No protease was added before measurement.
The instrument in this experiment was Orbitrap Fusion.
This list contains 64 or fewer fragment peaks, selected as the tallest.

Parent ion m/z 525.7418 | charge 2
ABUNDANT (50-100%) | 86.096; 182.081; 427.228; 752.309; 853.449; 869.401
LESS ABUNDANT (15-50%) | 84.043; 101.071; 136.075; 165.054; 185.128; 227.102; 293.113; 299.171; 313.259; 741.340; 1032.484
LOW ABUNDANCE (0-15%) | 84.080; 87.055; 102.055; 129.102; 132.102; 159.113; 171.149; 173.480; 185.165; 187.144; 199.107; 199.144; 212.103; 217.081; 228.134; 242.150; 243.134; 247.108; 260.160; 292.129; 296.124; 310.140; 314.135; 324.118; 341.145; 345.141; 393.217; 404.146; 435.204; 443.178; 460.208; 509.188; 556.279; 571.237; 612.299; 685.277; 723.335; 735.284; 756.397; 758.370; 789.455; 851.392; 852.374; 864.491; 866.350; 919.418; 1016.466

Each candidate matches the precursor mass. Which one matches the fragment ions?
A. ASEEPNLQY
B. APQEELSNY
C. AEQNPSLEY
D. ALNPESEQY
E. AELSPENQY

Option D: ALNPESEQY.

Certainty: firm
Peaks accounted for:
y1 +Y 182.081
y2 +Q 310.140
y6 752.309
y7 +N 866.350
b2 +AL 185.128
b3 +N 299.171
b6 +PES 612.299
b7 +E 741.340
b8 +Q 869.401
y2-H2O 292.129
y2-NH3 293.113
y4-NH3 509.188
y6-NH3 735.284
b7-H2O 723.335
b8-H2O 851.392
b8-NH3 852.374
int(PE-CO) 199.107
int(NP) 212.103
int(ES) 217.081
int(PE) 227.102
int(LN) 228.134
int(PES-H2O) 296.124
int(PES) 314.135
int(NPE) 341.145
int(SEQ) 345.141
int(PESE) 443.178
int(PESEQ) 571.237
immonium L/I 86.096
immonium N 87.055
immonium Q 101.071
immonium E 102.055
immonium Y 136.075
Apparently also in the isolation window: VVPTVYM[Oxidation]KV, 2+, precursor 526.30. Ions: b2 199.144, y3 393.217, y4 556.279, y6 756.397, y7 853.449